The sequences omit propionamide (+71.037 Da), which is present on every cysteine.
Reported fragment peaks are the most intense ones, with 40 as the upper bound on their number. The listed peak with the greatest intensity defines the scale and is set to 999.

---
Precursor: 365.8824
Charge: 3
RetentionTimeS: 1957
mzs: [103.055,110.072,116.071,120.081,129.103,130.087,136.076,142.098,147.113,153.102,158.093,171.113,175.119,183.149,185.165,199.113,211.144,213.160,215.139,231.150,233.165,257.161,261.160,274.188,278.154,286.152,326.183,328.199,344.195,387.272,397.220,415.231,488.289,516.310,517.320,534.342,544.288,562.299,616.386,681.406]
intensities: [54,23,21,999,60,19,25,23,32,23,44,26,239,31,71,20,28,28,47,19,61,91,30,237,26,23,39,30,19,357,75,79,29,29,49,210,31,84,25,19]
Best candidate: KGAASFFIVR
Certainty: 99%
Precursor error: +1.6 ppm
Explained intensity: 82%
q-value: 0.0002
Measured neutral mass: 1094.625 Da
Order not shown by the fragments: K1-A3
Peaks accounted for: b3-H2O²⁺ 120.081; y3 387.272; y1 175.119; y2 274.188; y4 534.342; b3 257.161; b6 562.299; b5 415.231; b5-H2O 397.220; int. IV-CO 185.165; int. FI-CO 233.165; y4-NH3 517.320; y1-NH3 158.093; b6-H2O 544.288; b4 328.199; int. FI 261.160; int. IV 213.160; b5-H2O²⁺ 199.113; y5 681.406

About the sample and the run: Digestion: trypsin. Data were collected on Q Exactive.